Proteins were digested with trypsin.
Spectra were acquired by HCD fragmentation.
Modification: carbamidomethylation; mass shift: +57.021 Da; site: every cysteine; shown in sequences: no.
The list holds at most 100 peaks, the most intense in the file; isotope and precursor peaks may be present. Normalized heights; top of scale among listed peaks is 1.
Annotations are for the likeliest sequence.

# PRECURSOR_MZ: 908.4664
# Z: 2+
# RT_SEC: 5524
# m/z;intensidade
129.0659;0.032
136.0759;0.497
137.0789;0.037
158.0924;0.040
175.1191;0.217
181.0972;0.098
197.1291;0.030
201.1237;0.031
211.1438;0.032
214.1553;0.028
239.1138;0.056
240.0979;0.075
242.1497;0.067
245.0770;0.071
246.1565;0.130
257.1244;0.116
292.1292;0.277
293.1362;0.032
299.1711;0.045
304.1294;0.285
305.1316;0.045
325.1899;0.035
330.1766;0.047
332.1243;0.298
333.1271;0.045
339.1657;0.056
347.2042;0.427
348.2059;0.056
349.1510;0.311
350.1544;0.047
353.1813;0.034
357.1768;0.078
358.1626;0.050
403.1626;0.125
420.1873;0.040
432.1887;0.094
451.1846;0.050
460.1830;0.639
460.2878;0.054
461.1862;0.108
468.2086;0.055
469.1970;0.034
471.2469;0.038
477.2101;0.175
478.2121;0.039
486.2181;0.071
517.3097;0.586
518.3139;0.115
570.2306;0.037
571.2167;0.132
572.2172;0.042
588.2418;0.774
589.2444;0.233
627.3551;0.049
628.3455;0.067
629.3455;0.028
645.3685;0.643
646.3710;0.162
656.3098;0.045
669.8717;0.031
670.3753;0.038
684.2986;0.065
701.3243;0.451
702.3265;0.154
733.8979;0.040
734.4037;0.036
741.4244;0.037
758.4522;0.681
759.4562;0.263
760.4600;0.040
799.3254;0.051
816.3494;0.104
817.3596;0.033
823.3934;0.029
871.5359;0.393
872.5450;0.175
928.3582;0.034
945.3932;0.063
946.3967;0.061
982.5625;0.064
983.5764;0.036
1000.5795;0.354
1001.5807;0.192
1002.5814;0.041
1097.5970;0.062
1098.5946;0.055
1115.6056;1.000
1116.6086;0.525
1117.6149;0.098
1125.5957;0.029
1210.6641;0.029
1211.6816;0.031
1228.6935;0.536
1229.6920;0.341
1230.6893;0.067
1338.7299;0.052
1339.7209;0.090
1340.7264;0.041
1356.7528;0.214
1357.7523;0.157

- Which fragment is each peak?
  y1 +R at 175.12 | y2 +A at 246.16 | y3 +T at 347.20 | y4 +L at 460.29 | y5 +G at 517.31 | y6 +Q at 645.37 | y7 +I at 758.45 | y8 +I at 871.54 | y9 +E at 1000.58 | y10 +D at 1115.61 | y11 +L at 1228.69 | y12 +Q at 1356.75 | b3 +(pyro)-QGY at 332.12 | b4 +Q at 460.18 | b5 +Q at 588.24 | b6 +L at 701.32 | b7 +D at 816.35 | b8 +E at 945.39 | y1-NH3 at 158.09 | y3-NH3 at 330.18 | y6-H2O at 627.36 | y6-NH3 at 628.35 | y7-NH3 at 741.42 | y9-H2O at 982.56 | y10-H2O at 1097.60 | y12-H2O at 1338.73 | y12-NH3 at 1339.72 | y12-H2O++ at 669.87 | y13-H2O++ at 733.90 | b5-H2O at 570.23 | b5-NH3 at 571.22 | b6-NH3 at 684.30 | b7-NH3 at 799.33 | a3 at 304.13 | a4 at 432.19 | int QL-CO at 214.16 | int QL at 242.15 | int DE at 245.08 | int QQ at 257.12 | int YQ at 292.13 | int IQG at 299.17 | int GYQ at 349.15 | int QLD at 357.18 | int LDE at 358.16 | int YQQ at 420.19 | int LDEI at 471.25 | int GYQQ at 477.21 | int QLDE at 486.22 | immonium Y at 136.08 | immonium Y 13C at 137.08 | a3 13C at 305.13 | b3 13C at 333.13 | y3 13C at 348.21 | int GYQ 13C at 350.15 | b4 13C at 461.19 | int GYQQ 13C at 478.21 | y5 13C at 518.31 | b5-NH3 13C at 572.22 | b5 13C at 589.24 | y6-NH3 13C at 629.35 | y6 13C at 646.37 | y12-H2O++ 13C at 670.38 | b6 13C at 702.33 | y13-H2O++ 13C at 734.40 | y7 13C at 759.46 | y7 13C2 at 760.46 | b7 13C at 817.36 | y8 13C at 872.55 | b8 13C at 946.40 | y9 13C at 1001.58 | y9 13C2 at 1002.58 | y10-H2O 13C at 1098.59 | y10 13C at 1116.61 | y10 13C2 at 1117.61 | y11 13C at 1229.69 | y11 13C2 at 1230.69 | y12-NH3 13C at 1340.73 | y12 13C at 1357.75

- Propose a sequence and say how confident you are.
  (pyro)-QGYQQLDEIIQGLTAR
Reliability: 99%

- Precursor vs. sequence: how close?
  Theoretical m/z = 908.4654, thus error = +1.1 ppm.

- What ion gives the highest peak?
  Assignment for m/z 1115.6056: y10, i.e. the last 10 residues (DEIIQGLTAR), charge 1+.